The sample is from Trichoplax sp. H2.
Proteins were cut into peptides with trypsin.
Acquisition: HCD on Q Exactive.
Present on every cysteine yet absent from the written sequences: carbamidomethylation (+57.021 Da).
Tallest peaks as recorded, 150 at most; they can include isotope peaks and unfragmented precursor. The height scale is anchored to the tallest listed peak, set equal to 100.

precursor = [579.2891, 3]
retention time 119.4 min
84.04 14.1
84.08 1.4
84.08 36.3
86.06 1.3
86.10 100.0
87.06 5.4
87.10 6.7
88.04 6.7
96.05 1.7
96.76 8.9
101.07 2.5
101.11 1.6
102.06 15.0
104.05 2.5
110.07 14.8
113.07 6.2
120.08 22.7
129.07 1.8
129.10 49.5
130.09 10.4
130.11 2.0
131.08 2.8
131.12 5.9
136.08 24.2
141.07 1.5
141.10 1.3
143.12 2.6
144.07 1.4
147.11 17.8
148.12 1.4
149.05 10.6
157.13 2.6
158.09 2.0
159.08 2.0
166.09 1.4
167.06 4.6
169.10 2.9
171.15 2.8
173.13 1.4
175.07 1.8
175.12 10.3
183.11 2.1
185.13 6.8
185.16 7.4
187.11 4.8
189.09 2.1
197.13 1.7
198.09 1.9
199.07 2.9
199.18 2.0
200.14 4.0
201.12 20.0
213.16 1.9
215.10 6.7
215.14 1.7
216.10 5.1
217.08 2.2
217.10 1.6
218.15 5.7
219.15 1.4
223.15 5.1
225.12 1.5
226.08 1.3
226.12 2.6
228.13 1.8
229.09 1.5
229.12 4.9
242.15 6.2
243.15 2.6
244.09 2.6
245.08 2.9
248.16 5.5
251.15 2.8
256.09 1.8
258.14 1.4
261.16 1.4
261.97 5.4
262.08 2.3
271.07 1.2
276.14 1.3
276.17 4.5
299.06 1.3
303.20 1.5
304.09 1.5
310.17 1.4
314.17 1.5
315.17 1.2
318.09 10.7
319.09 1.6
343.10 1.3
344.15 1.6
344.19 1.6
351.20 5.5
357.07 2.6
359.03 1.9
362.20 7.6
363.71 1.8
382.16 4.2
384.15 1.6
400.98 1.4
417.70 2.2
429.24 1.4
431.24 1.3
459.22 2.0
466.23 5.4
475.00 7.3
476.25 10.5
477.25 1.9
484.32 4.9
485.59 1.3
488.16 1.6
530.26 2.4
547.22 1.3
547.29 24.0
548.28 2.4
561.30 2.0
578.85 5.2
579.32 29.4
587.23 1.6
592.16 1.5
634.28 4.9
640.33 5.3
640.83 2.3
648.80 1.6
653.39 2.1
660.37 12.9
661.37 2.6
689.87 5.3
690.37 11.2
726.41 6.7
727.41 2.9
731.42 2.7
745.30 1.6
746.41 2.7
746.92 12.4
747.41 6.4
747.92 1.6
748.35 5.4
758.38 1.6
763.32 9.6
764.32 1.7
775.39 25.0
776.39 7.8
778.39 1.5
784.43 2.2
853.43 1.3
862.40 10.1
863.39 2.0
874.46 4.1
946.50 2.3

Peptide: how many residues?
Residues: 15.

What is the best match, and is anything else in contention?
#1 FKNEDEVVDIANNTK: 99%

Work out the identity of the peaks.
m/z 147.11: y1
m/z 248.16: y2
m/z 362.20: y3
m/z 476.25: y4
m/z 547.29: y5
m/z 660.37: y6
m/z 775.39: y7
m/z 874.46: y8
m/z 276.17: b2
m/z 634.28: b5
m/z 763.32: b6
m/z 382.16: b6^2+
m/z 862.40: b7
m/z 129.10: y1-H2O
m/z 130.09: y1-NH3
m/z 344.19: y3-H2O
m/z 459.22: y4-NH3
m/z 530.26: y5-NH3
m/z 758.38: y7-NH3
m/z 745.30: b6-H2O
m/z 314.17: int VVD
m/z 344.15: int DEV
m/z 488.16: int NEDE
m/z 84.04: immonium E-H2O
m/z 84.08: immonium K-NH3
m/z 86.10: immonium L/I
m/z 87.06: immonium N
m/z 88.04: immonium D
m/z 101.11: immonium K
m/z 102.06: immonium E
m/z 120.08: immonium F
m/z 87.10: immonium L/I iso1
m/z 130.11: y1-H2O iso1
m/z 148.12: y1 iso1
m/z 477.25: y4 iso1
m/z 548.28: y5 iso1
m/z 661.37: y6 iso1
m/z 764.32: b6 iso1
m/z 776.39: y7 iso1

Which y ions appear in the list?
y1, y2, y3, y4, y5, y6, y7 and y8.

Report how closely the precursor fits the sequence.
Theoretical m/z 579.2881; mass error +1.7 ppm.

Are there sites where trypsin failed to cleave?
Yes: after K2 (1 in all).